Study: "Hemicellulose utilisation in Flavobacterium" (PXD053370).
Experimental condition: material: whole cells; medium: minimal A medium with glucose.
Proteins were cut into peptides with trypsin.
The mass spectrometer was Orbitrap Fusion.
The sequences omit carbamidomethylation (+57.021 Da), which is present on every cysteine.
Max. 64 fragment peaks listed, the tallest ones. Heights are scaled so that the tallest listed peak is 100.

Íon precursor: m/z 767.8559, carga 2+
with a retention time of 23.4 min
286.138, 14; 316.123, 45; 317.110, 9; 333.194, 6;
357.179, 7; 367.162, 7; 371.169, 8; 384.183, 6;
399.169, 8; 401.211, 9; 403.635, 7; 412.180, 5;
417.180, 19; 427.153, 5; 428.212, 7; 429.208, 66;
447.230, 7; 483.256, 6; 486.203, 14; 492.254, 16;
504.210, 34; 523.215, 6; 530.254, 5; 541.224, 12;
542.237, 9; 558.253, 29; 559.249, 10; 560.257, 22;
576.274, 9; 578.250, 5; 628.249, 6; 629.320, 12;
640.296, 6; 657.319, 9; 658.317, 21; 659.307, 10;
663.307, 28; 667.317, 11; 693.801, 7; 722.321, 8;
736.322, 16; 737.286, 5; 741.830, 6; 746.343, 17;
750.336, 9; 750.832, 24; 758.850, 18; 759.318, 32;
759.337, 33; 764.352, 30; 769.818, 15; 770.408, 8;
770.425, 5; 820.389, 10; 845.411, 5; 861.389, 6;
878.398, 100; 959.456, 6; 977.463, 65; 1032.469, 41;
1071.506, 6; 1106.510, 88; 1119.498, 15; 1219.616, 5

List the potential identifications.
* SNDIQVNTSENWK	99%

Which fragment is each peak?
  317.11 b3
  333.19 y2
  357.18 internal DIQ
  412.18 b4-18
  447.23 y3
  530.25 a5
  541.22 b5-17
  558.25 b5
  559.25 y4-17
  576.27 y4
  629.32 a6
  640.30 b6-17
  657.32 b6
  658.32 y11-18(2+)
  663.31 y5
  667.32 y11(2+)
  746.34 y6-18
  758.85 precursor-18(2+)
  759.34 precursor-17(2+)
  764.35 y6
  861.39 y7-17
  878.40 y7
  959.46 b9
  977.46 y8

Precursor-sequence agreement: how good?
The calculated m/z is 767.8603, so the error is -5.7 ppm.